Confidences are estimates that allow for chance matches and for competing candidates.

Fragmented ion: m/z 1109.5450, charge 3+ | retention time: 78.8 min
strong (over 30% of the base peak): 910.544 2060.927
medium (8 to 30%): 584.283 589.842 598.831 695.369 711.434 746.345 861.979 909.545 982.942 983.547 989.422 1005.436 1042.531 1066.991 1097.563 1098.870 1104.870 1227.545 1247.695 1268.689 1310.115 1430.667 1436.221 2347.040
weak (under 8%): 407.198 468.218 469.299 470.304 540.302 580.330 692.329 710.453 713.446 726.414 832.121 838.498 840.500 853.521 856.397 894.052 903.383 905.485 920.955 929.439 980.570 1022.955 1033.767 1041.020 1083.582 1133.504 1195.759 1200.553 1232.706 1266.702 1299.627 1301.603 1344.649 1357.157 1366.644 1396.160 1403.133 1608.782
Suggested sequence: IEIIQLQAAQSAPQQSTSDAIYDC[Carbamidomethyl]ASLYNK, probability 90%
Elemental formula: C143H228N38O51S; Precursor neutral mass: 3325.613 Da; Order taken from the database: I1-I4, Q5-L6, Q10-A12, P13-I21, Y22-C24, A25-K30
Ions assigned:
ion	m/z
y3-NH3	407.20
b4	469.30
b5-NH3	580.33
y6	695.37
b6	710.45
b7	838.50
b8	909.55
b9	980.57
y9	1133.50
y22-H2O²⁺	1200.55
b12	1266.70
y11-H2O	1299.63
y18	2060.93
y21	2347.04

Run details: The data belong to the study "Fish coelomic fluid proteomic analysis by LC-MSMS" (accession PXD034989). Digestion was done with trypsin. Acquisition instrument: timsTOF Pro.